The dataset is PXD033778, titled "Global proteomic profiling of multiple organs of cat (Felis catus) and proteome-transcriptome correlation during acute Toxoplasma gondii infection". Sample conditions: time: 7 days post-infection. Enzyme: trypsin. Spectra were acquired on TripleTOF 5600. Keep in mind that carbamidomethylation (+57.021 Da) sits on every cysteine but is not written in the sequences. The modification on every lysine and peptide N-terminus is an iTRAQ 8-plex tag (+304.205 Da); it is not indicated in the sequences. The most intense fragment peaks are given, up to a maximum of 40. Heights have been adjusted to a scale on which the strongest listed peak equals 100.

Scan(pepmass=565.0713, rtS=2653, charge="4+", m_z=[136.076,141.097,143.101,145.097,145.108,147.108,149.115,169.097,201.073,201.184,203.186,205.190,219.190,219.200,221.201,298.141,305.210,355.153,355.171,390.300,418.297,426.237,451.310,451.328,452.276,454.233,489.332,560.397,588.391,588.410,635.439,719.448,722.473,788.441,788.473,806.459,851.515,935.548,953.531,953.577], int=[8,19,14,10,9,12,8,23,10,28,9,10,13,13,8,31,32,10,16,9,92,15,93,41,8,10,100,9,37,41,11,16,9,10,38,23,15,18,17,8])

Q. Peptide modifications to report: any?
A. Nope.

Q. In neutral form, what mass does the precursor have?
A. Result 2256.256 Da; calc: (m/z − 1.00728) × 4.

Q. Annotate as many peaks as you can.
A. internal PA at 169.10, internal PAE at 298.14, a1 at 390.30, b1 at 418.30, y1 at 451.31, internal PAEGV at 454.23, b2 at 489.33, a3 at 560.40, b3 at 588.41, y3 at 635.44, b4 at 719.45, y4 at 722.47, b5-H2O at 788.47, b5 at 806.46, y5 at 851.52, b6-H2O at 935.55, b6 at 953.53

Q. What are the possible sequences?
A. IAVMSFPAEGVESAIK [99%]